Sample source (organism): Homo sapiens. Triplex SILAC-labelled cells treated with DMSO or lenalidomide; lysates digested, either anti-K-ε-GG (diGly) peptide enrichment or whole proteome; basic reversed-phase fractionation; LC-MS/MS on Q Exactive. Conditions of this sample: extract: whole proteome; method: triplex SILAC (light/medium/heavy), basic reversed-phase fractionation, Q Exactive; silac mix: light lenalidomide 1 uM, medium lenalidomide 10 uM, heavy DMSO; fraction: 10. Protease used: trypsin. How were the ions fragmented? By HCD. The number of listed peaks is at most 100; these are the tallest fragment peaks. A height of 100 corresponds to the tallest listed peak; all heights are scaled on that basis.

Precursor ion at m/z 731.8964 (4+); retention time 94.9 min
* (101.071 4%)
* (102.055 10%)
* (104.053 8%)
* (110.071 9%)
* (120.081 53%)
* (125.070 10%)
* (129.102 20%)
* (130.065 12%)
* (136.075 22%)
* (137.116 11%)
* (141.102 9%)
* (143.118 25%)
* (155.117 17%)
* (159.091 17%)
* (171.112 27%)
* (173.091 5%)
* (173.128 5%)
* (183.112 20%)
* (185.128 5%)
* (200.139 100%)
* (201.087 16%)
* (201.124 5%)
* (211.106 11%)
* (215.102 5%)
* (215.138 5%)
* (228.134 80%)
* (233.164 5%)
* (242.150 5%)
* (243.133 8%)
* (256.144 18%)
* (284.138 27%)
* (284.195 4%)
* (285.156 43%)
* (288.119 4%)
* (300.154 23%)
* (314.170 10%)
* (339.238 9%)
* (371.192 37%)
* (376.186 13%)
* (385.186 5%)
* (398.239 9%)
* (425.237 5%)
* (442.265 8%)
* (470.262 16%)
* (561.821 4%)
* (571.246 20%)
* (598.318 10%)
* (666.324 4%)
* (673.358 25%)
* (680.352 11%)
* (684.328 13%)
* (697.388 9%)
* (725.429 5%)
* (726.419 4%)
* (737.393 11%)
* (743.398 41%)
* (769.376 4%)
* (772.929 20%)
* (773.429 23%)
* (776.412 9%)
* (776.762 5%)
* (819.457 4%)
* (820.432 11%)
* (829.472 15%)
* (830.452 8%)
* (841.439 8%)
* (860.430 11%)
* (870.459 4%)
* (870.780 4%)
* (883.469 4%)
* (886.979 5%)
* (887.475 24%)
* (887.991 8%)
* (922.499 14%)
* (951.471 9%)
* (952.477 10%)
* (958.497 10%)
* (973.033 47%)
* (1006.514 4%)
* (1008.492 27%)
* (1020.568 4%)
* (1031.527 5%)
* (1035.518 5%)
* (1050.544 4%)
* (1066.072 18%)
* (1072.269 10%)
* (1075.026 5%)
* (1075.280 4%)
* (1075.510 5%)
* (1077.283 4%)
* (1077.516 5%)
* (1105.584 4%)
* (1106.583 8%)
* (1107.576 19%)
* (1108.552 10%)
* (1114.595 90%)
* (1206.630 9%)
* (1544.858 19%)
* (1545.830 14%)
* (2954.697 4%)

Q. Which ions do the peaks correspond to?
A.
ion	m/z
imm E	102.055
imm M	104.053
imm F	120.081
y1-H2O	129.102
int(LG-CO)	143.118
imm W	159.091
int(LG)	171.112
int(TA)	173.091
a2	200.139
int(EA)	201.087
b2-NH3	211.106
int(IE-CO)	215.138
b2	228.134
int(IE)	243.133
int(PW-CO)	256.144
int(PW)	284.138
int(LGI)	284.195
b3	285.156
int(TAD)	288.119
int(GIE)	300.154
int(IEA)	314.170
int(PLK)	339.238
int(GIEA)	371.192
int(PWT)	385.186
b4	398.239
int(PWTAD)	571.246
b6	598.318
y6	673.358
b7-NH3	680.352
b7	697.388
y20³⁺	743.398
y14²⁺	772.929
y14²⁺ iso1	773.429
y21³⁺	776.412
y7	820.432
y15²⁺	829.472
y16²⁺	886.979
y17²⁺	922.499
y8	951.471
y8 iso1	952.477
y18²⁺	973.033
y9	1008.492
y19²⁺	1066.072
y20-H2O²⁺	1105.584
y10	1107.576
y20²⁺	1114.595
y11	1206.630
y14	1544.858

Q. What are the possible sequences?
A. NLGIEAVPWTADIPLKVVGMFPSRGEK - 0.99

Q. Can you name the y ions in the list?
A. y6, y7, y8, y9, y10, y11, y14, y15, y16, y17, y18, y19, y20 and y21.

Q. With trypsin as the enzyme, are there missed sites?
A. Cleavage did not occur after K16 and R24; the total is 2.

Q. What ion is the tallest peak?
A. The peak at m/z 200.139 is assigned to a2, which represents the first 2 residues (NL), charge 1+, minus CO.